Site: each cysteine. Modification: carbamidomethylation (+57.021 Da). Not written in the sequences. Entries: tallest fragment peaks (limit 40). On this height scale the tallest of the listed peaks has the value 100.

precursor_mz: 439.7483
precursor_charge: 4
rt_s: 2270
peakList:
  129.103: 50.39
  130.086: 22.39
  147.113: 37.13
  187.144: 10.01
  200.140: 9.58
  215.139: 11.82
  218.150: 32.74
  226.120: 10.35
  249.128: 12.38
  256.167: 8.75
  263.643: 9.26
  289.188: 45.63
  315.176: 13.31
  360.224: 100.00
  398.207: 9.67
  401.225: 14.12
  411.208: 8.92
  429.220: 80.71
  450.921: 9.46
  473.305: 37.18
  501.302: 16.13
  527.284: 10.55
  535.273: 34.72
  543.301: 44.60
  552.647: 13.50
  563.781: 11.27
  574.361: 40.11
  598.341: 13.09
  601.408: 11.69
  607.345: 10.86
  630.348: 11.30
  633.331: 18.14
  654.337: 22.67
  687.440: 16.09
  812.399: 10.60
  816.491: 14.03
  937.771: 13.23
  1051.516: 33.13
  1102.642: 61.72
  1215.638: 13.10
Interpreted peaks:
- y1, 147.113
- y2, 218.150
- y3, 289.188
- y4, 360.224
- y5, 473.305
- y6, 574.361
- y7, 687.440
- y8, 816.491
- y10²⁺, 501.302
- y11, 1102.642
- b3, 315.176
- b4, 429.220
- b5²⁺, 263.643
- b6, 654.337
- b8, 812.399
- b10²⁺, 535.273
- y1-H2O, 129.103
- y1-NH3, 130.086
- y2-H2O, 200.140
- y12-NH3²⁺, 607.345
- b4-H2O, 411.208
- b10-H2O, 1051.516
- b12-H2O²⁺, 633.331
- a4, 401.225
- internal IT-CO, 187.144
- internal IT, 215.139
- internal PQ, 226.120
- internal IAA, 256.167
Top hit: TGRNPQTGKEITIAAAK (very strong)
Chemical formula: C74H130N24O25
Backbone bonds with an ion: 14 of 16
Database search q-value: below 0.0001

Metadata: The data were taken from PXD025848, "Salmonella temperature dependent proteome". Species of origin: Salmonella enterica subsp. enterica serovar Typhimurium str. 14028S. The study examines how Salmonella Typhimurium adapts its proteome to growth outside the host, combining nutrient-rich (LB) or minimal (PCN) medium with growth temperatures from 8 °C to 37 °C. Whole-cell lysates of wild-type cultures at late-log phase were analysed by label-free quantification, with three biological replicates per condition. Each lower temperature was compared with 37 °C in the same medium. The sample was digested using trypsin. Instrument used: Q Exactive.